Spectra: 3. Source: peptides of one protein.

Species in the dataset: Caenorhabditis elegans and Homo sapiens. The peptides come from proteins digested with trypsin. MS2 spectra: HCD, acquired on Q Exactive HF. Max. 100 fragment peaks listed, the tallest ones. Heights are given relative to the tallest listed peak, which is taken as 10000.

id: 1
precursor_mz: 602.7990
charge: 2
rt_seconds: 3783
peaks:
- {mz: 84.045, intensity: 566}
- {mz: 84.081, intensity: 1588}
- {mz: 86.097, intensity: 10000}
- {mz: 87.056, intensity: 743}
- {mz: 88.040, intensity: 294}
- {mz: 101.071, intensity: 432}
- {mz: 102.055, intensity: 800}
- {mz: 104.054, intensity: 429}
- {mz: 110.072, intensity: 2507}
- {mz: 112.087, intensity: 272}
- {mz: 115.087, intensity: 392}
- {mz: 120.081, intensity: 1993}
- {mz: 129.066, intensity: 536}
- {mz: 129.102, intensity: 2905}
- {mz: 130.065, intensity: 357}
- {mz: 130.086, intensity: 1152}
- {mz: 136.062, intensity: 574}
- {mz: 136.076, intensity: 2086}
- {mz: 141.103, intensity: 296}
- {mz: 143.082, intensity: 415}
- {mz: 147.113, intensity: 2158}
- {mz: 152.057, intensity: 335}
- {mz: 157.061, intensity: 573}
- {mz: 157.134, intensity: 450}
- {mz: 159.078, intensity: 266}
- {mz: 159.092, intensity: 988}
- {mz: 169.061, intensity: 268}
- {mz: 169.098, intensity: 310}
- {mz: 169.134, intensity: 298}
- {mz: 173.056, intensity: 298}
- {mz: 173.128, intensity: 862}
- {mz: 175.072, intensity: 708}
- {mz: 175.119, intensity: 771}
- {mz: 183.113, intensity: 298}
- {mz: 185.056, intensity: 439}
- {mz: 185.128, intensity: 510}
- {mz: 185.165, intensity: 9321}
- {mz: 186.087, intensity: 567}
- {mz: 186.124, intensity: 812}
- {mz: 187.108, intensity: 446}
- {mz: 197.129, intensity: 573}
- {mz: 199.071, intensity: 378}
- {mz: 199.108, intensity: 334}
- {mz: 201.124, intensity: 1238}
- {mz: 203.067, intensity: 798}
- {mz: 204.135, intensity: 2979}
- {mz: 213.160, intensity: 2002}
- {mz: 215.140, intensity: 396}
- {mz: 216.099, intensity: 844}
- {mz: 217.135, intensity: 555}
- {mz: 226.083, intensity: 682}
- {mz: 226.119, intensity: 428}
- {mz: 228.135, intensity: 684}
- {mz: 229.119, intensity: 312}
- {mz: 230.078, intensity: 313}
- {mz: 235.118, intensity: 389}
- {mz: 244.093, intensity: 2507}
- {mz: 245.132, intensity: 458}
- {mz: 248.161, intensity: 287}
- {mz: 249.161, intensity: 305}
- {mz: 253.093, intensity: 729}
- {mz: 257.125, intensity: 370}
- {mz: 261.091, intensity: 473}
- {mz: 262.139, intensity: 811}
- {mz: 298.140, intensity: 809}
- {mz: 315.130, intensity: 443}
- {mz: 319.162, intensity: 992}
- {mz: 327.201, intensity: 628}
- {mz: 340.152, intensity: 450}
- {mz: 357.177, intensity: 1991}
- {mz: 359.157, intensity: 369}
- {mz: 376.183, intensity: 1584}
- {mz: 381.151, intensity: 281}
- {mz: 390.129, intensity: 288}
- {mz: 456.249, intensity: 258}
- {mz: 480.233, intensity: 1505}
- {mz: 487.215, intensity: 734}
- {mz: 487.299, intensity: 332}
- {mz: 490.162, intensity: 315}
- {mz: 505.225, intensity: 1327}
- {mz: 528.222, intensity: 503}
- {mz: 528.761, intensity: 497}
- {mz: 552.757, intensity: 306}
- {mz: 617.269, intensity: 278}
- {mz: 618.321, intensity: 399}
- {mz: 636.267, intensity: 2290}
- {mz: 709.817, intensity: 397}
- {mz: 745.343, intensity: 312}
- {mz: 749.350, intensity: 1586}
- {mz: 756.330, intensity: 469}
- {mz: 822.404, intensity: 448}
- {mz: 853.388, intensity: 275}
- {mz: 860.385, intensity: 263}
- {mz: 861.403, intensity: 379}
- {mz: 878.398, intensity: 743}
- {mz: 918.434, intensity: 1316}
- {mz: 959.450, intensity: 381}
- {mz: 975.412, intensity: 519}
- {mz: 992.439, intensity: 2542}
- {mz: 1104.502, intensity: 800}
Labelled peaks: 147.113 = y1 | 262.139 = y2 | 376.183 = y3 | 505.225 = y4 | 636.267 = y5 | 749.350 = y6 | 878.398 = y7 | 992.439 = y8 | 213.160 = b2 | 327.201 = b3 | 456.249 = b4 | 129.102 = y1-18 | 130.086 = y1-17 | 359.157 = y3-17 | 487.215 = y4-18 | 860.385 = y7-18 | 975.412 = y8-17 | 185.165 = a2 | 216.099 = int NE-28 | 226.083 = int NE-18 | 228.135 = int IN | 230.078 = int ND | 244.093 = int NE | 245.132 = int LM | 261.091 = int ME | 357.177 = int INE | 490.162 = int MEND | 84.045 = E-18 immonium | 84.081 = K-17 immonium | 86.097 = L/I immonium | 87.056 = N immonium | 88.040 = D immonium | 102.055 = E immonium | 104.054 = M immonium
Rank 1: VINELMENDK
Probability: 99%

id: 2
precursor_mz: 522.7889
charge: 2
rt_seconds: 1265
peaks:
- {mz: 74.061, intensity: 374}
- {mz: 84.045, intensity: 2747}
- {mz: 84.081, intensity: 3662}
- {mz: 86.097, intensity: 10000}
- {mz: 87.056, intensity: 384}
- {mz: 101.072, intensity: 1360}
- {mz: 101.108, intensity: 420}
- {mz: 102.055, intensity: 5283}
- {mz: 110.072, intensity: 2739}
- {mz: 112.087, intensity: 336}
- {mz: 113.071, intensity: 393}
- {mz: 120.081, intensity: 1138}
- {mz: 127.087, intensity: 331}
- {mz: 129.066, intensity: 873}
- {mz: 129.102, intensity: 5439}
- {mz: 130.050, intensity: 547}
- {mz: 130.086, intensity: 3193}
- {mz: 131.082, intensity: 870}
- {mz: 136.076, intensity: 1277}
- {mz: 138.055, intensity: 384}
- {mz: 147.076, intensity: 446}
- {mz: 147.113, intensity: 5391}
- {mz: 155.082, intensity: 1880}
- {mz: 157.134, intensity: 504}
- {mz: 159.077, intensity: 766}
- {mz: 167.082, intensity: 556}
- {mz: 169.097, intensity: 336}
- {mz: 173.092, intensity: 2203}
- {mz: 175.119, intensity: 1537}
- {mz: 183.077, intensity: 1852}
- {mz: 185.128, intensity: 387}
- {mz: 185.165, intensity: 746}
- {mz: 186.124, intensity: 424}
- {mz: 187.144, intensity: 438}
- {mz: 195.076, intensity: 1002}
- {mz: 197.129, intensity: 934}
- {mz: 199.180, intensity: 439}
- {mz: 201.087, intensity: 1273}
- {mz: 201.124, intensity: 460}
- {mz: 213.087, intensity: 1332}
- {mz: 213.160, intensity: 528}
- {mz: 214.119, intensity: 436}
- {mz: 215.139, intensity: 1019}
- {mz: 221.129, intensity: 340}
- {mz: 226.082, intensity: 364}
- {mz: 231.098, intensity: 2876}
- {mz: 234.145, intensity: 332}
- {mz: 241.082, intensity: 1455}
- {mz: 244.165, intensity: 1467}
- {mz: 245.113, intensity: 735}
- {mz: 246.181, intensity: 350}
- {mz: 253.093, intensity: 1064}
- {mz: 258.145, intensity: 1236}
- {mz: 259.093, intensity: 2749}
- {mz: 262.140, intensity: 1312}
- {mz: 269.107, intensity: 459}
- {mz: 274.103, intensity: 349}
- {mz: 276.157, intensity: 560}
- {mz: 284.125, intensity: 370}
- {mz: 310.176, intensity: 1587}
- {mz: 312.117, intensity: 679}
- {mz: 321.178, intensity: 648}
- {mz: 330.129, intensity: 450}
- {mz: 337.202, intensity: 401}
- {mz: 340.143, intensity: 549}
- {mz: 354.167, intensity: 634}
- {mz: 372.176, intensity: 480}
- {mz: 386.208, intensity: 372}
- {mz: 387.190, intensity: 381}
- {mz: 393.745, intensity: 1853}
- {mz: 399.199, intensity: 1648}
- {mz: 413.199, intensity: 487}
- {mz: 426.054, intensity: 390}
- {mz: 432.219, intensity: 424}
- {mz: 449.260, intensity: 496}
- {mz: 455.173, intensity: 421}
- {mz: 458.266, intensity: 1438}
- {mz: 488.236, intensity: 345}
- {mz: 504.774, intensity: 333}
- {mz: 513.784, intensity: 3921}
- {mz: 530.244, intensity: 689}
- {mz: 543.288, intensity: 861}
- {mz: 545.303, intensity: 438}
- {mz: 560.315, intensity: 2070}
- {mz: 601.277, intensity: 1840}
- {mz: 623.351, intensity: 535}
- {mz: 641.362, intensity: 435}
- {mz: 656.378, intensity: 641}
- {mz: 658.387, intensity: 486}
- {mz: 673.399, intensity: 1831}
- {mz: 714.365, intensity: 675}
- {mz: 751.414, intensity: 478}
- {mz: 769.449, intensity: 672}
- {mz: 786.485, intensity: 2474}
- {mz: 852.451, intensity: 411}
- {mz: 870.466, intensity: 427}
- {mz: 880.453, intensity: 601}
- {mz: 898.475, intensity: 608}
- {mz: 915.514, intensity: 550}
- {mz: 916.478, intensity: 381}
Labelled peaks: 147.113 = y1 | 276.157 = y2 | 560.315 = y4 | 673.399 = y5 | 337.202 = y5^2+ | 786.485 = y6 | 393.745 = y6^2+ | 915.514 = y7 | 458.266 = y7^2+ | 259.093 = b2 | 372.176 = b3 | 641.362 = b5 | 898.475 = b7 | 129.102 = y1-18 | 130.086 = y1-17 | 258.145 = y2-18 | 386.208 = y3-18 | 387.190 = y3-17 | 543.288 = y4-17 | 656.378 = y5-17 | 769.449 = y6-17 | 449.260 = y7-18^2+ | 241.082 = b2-18 | 354.167 = b3-18 | 623.351 = b5-18 | 751.414 = b6-18 | 880.453 = b7-18 | 102.055 = a1 | 231.098 = a2 | 870.466 = a7 | 513.784 = precursor-18^2+ | 84.045 = E-18 immonium | 84.081 = K-17 immonium | 86.097 = L/I immonium | 101.072 = Q immonium | 101.108 = K immonium | 112.087 = R-17 immonium
Rank 1: EELIRQEK
Probability: 99%

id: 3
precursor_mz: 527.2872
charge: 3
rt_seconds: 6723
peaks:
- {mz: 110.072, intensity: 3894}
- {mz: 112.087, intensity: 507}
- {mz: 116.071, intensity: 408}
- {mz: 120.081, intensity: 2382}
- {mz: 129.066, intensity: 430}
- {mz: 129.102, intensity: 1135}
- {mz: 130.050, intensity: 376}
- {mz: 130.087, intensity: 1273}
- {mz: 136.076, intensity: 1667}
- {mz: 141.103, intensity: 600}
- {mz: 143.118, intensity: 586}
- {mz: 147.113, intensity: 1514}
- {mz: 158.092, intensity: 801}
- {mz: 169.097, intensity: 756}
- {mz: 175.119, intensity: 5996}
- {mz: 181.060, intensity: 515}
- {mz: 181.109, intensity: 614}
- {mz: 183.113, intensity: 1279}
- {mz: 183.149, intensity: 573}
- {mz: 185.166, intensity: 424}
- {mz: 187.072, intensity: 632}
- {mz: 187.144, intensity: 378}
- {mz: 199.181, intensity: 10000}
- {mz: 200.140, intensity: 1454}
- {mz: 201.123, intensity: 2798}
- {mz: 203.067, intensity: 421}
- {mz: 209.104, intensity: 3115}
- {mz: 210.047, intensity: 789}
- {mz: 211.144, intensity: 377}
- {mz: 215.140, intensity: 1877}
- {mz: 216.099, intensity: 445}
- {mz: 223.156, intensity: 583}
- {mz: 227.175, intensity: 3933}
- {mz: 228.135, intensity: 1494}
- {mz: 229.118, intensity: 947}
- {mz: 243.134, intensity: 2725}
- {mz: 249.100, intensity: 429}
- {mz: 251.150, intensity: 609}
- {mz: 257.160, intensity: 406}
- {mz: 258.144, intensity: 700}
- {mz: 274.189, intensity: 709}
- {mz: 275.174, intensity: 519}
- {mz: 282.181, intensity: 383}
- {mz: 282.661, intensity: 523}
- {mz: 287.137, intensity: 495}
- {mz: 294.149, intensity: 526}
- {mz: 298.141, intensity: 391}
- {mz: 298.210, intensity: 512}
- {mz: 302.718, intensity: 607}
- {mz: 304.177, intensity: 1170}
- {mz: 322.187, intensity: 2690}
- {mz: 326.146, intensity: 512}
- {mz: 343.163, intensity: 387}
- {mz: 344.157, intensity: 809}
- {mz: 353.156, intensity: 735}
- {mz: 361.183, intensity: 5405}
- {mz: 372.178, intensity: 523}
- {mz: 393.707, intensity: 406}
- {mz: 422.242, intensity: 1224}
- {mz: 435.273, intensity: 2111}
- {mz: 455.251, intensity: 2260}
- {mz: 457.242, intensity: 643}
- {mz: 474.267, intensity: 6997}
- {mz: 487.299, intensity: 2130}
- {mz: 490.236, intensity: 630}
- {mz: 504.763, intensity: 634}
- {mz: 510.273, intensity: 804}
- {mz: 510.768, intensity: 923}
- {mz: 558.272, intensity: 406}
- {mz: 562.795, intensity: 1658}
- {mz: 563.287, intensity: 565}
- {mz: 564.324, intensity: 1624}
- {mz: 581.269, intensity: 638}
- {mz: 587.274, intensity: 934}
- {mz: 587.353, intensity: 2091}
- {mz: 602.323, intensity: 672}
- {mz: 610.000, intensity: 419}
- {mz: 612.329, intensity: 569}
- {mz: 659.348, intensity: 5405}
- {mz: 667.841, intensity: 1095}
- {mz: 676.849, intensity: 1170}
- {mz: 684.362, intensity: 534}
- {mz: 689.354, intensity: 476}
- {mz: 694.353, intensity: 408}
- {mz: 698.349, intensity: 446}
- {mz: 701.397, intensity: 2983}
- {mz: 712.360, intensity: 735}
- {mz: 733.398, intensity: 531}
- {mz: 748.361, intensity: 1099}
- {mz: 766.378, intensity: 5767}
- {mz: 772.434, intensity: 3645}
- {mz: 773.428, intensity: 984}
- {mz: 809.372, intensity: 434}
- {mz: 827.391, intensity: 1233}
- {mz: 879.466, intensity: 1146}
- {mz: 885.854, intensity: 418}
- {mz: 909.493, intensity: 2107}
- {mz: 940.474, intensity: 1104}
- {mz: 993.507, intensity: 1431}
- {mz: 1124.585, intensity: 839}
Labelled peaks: 175.119 = y1 | 361.183 = y3 | 474.267 = y4 | 587.353 = y5 | 701.397 = y6 | 209.104 = b2 | 322.187 = b3 | 435.273 = b4 | 564.324 = b5 | 282.661 = b5^2+ | 766.378 = b7 | 879.466 = b8 | 993.507 = b9 | 158.092 = y1-17 | 287.137 = y2-17 | 344.157 = y3-17 | 457.242 = y4-17 | 684.362 = y6-17 | 304.177 = b3-18 | 748.361 = b7-18 | 181.109 = a2 | 343.163 = int DIN | 110.072 = H immonium | 112.087 = R-17 immonium
Rank 1: HALLESDINIIGER
Probability: 99%

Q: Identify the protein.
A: Spectrin beta chain (unc-70, E0AHA7, Caenorhabditis elegans).